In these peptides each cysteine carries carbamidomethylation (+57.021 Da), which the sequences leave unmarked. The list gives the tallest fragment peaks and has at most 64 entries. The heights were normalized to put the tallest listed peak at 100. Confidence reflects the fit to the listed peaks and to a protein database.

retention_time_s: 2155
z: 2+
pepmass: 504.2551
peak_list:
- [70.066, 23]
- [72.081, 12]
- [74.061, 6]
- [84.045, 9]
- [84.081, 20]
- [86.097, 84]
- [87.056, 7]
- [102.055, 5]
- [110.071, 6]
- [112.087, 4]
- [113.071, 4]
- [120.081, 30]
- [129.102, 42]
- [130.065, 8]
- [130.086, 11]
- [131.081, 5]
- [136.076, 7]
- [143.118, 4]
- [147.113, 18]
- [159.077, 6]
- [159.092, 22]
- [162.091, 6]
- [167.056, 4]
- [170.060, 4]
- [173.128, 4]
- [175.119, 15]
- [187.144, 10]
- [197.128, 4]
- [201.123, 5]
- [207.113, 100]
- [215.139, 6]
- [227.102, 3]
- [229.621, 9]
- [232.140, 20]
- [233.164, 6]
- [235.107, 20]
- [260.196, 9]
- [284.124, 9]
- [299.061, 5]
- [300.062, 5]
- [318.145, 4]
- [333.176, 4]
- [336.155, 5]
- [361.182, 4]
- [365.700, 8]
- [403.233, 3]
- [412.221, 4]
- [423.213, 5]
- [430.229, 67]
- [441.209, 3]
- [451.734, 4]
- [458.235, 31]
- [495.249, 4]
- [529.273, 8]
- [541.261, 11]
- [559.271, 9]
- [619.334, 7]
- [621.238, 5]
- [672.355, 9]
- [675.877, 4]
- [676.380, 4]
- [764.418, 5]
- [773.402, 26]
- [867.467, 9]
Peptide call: SFTLEPGEK (99%)
Modified residues: none; Precursor mass error: -1.5 ppm; Explained intensity: 67%; Residues whose order the peaks leave open: S1-F2, G7-E8
Labelled peaks: {"70.07": "imm. P", "74.06": "imm. T", "84.05": "imm. E-H2O", "84.08": "imm. K-NH3", "86.10": "imm. L/I", "102.06": "imm. E", "120.08": "imm. F", "129.10": "y1-H2O", "130.09": "y1-NH3", "147.11": "y1", "187.14": "internal-TL-CO", "197.13": "internal-TL-H2O", "207.11": "a2", "215.14": "internal-TL", "227.10": "internal-EP", "235.11": "b2", "284.12": "internal-EPG", "318.15": "b3-H2O", "333.18": "y3", "336.16": "b3", "412.22": "y4-H2O", "430.23": "y4", "451.73": "y8-H2O++", "495.25": "prec-H2O++", "541.26": "y5-H2O", "559.27": "y5", "672.36": "y6", "773.40": "y7"}

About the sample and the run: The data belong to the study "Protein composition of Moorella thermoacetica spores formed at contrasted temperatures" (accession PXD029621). The specimen is from Moorella thermoacetica ATCC 39073. Recorded for this sample: strain: ATCC 39073; material: spores; treatment: sporulation at 55 °C; medium: meat liver agar; extract: total spore protein extract. Digestion was done with trypsin. Instrument: Exactive Plus, HCD.